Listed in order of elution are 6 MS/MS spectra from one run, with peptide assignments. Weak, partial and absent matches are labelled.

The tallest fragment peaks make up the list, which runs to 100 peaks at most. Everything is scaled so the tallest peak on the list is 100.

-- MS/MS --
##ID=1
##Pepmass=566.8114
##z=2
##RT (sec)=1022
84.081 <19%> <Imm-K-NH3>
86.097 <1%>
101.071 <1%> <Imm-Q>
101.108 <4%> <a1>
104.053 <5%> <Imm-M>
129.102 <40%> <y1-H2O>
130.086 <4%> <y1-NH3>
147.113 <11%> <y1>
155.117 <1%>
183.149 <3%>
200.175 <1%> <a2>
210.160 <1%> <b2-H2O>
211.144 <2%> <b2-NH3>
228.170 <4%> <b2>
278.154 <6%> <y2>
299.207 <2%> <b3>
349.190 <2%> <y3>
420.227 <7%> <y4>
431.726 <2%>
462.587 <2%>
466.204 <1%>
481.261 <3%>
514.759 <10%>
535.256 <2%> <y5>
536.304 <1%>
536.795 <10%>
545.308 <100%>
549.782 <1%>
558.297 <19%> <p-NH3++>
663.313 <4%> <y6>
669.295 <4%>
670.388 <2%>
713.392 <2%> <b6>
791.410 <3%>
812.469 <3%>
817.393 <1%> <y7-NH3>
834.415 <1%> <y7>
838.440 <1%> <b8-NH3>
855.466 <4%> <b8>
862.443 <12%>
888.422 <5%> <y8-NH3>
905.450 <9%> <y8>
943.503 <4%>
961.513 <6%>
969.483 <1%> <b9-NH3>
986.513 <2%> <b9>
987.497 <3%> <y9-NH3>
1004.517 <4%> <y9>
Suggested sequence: KVAK(carb)QDAAMK (confidence 0.90)

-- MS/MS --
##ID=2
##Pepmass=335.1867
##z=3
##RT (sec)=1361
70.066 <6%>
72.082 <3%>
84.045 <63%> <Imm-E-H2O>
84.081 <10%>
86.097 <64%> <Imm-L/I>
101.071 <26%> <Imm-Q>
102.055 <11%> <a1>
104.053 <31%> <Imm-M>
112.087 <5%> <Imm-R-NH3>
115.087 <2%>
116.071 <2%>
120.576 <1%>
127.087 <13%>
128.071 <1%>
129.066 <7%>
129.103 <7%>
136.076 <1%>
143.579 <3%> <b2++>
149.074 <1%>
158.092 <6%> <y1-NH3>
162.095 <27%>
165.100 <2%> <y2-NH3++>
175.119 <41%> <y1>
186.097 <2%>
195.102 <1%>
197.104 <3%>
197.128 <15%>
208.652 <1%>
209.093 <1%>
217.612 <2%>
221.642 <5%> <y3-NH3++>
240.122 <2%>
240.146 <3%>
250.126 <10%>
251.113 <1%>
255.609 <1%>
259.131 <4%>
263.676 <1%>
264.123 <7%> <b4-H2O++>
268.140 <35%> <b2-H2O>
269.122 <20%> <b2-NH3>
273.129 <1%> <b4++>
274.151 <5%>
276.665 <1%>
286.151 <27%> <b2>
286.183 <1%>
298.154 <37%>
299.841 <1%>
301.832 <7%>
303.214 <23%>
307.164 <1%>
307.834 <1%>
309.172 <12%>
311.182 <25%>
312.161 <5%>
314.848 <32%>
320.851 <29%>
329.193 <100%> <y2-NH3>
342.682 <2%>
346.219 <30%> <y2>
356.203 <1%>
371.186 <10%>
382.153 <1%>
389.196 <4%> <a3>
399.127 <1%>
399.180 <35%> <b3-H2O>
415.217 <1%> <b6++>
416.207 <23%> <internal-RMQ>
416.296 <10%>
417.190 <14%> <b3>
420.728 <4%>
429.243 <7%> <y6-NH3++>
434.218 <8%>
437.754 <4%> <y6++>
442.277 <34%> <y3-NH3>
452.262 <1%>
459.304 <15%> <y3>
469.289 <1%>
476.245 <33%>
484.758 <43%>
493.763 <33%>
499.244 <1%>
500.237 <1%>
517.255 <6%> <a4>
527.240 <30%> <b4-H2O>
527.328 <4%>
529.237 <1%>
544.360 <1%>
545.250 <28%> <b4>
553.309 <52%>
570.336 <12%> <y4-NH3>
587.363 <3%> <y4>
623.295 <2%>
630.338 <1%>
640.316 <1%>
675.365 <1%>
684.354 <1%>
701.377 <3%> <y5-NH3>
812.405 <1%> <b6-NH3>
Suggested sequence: ERMQIK(carb)R (confidence 0.90)

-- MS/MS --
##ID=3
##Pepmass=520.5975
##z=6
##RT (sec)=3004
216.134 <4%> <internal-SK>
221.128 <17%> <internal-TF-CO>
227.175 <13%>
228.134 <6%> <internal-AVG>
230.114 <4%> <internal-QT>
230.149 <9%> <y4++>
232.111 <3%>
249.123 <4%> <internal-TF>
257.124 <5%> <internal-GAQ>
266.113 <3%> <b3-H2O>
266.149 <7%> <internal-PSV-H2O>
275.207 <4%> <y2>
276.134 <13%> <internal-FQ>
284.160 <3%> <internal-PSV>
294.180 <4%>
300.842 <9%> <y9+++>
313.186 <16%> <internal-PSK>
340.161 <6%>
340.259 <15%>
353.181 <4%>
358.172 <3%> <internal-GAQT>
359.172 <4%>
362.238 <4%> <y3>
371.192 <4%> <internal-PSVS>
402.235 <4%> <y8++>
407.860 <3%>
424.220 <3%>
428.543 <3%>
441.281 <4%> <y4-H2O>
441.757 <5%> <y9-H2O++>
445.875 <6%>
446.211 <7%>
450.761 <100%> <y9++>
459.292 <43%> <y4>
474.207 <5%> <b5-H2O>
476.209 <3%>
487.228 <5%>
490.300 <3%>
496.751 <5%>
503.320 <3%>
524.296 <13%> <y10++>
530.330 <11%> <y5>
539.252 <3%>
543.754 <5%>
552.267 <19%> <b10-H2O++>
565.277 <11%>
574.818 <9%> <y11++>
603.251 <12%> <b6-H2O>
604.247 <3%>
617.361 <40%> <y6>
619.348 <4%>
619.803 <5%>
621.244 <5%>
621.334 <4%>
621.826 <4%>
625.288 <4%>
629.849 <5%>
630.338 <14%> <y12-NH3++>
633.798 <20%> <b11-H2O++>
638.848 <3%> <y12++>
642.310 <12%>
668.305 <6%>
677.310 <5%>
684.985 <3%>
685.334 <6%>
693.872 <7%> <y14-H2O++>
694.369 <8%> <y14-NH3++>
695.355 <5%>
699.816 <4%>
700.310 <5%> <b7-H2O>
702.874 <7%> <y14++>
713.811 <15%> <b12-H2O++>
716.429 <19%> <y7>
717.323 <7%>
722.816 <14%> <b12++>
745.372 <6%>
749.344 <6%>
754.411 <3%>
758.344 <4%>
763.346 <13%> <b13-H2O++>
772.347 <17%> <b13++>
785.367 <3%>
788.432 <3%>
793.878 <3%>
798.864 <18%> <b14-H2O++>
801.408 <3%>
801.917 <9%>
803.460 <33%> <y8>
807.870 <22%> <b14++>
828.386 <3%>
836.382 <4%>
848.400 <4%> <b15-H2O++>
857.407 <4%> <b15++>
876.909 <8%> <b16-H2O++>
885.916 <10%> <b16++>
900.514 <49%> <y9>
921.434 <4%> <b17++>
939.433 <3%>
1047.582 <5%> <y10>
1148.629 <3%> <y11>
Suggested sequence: EGPAHEPKFQYC(cam)VAVGAQTFPSVSAPSKK with an M+1 precursor (confidence 0.99)

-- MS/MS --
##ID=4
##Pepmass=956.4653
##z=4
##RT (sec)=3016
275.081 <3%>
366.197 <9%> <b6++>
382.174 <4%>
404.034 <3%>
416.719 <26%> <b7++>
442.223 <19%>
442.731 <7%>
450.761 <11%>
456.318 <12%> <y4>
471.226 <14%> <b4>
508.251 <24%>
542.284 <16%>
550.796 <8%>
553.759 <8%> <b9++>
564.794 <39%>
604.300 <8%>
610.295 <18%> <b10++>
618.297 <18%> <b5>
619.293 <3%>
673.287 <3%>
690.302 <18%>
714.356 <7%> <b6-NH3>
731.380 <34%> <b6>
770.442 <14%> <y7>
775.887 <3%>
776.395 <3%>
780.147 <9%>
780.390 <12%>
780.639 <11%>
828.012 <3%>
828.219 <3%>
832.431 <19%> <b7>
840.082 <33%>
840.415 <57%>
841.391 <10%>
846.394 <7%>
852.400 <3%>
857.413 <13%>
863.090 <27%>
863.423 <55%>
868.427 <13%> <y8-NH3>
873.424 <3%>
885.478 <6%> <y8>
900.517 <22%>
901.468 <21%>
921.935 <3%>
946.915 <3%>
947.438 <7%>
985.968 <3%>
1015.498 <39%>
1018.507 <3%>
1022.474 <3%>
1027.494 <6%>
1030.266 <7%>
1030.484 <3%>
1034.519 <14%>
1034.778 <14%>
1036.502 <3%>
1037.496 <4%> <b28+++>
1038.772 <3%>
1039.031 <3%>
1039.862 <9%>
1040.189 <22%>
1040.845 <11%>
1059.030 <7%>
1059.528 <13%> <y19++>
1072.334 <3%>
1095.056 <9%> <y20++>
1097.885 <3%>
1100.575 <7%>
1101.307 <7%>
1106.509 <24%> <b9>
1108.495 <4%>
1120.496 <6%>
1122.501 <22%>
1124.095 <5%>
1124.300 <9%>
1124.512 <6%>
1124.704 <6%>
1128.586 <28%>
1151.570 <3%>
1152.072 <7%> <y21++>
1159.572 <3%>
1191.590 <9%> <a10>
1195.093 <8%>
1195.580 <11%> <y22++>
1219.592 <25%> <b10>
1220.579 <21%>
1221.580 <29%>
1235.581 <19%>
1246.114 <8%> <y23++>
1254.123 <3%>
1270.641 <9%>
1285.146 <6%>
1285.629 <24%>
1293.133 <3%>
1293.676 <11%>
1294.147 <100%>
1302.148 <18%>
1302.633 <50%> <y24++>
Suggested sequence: RNAEFLTC(cam)NIP(ox)TSNASNNMVTTEKVEN(deam)GQEPVIK (confidence 0.85); none of these (confidence 0.15)

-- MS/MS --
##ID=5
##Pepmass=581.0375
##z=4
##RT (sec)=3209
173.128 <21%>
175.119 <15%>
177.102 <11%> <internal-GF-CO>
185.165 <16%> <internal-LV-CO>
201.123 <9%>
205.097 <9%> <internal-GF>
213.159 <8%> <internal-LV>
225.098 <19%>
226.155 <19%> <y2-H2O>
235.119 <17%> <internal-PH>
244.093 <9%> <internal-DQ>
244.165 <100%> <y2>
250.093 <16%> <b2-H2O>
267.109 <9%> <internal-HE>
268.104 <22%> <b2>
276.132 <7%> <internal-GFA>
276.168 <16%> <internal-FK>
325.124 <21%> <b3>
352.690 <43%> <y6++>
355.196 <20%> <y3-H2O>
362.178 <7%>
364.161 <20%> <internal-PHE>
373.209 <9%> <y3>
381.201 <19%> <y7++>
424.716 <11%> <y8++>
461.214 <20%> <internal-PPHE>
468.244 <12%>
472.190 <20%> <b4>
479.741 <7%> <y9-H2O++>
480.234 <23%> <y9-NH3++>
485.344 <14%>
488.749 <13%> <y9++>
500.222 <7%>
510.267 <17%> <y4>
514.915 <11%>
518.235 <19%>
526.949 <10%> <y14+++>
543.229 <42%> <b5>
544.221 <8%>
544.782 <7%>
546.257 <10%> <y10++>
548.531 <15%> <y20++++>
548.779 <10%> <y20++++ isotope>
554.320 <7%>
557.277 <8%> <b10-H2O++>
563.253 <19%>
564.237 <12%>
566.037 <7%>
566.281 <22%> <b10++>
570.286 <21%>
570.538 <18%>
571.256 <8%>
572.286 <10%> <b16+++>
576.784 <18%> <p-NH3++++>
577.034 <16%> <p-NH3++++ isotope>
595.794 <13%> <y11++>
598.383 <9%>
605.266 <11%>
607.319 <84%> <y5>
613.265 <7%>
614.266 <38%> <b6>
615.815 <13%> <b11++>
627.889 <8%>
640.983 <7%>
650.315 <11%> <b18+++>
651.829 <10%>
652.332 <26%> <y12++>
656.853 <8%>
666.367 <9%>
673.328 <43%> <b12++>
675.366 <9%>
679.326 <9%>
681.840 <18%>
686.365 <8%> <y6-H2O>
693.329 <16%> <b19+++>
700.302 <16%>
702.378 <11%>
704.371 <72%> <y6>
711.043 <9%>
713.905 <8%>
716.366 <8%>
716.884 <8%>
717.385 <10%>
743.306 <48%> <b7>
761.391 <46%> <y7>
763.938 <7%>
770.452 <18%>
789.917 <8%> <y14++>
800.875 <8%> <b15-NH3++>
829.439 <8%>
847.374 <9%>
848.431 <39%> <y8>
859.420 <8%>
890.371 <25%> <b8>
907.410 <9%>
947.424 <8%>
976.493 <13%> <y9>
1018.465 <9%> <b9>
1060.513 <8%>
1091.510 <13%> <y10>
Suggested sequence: (carb)-SHGFAAEFKLVDQSGPPHEPK (confidence 0.90)

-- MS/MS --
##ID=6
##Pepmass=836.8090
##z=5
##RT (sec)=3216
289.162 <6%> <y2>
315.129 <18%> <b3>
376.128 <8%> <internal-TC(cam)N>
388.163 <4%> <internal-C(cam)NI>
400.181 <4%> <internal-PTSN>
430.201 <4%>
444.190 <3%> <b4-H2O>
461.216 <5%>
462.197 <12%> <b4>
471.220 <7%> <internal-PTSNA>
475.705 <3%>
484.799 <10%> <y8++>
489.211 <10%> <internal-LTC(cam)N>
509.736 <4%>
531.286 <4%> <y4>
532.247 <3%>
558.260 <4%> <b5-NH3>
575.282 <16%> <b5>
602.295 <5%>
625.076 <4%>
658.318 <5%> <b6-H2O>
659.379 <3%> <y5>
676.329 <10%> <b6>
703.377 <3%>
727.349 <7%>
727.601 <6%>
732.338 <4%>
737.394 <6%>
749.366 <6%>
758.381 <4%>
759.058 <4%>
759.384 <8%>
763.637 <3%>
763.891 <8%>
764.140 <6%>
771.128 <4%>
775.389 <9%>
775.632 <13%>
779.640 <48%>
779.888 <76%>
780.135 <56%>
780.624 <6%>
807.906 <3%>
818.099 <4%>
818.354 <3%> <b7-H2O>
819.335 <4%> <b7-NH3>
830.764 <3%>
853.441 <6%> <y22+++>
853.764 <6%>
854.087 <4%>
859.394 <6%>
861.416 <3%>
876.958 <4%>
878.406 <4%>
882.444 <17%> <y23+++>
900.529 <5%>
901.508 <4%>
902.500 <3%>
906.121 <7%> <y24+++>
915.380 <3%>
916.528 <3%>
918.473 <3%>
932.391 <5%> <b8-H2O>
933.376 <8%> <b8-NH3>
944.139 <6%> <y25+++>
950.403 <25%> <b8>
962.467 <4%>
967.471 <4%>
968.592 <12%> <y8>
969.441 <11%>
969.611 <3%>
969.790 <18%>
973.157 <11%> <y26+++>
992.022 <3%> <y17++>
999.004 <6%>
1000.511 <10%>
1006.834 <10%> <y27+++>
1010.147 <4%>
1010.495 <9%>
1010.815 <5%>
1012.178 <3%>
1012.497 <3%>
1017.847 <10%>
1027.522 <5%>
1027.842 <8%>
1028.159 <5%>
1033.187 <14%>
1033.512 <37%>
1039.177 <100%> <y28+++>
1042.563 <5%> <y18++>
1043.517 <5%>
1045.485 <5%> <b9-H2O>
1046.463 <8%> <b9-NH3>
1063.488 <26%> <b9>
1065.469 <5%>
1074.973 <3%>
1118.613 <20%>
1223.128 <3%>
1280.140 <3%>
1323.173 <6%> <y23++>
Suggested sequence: NAEFLTC(cam)NIPTSNASNNM(ox)VTTEKVENGQEPVIKLENR with an M+2 precursor (confidence 0.50); NAEFLTC(cam)NIPTSNASNNM(ox)VTTEKVEN(deam)GQEPVIKLENR with an M+1 precursor (confidence 0.15); NAEFLTC(cam)NIPTSNASNN(deam)M(ox)VTTEKVENGQEPVIKLENR with an M+1 precursor (confidence 0.15); NAEFLTC(cam)NIPTSNASN(deam)NM(ox)VTTEKVENGQEPVIKLENR with an M+1 precursor (confidence 0.05)

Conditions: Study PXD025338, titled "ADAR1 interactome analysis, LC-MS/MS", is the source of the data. The sample analysed here came from Homo sapiens. Recorded for this sample: strain: HEK-293T; material: cells. The proteins underwent trypsin digestion. The mass spectrometer used was Q Exactive, with HCD as the fragmentation method.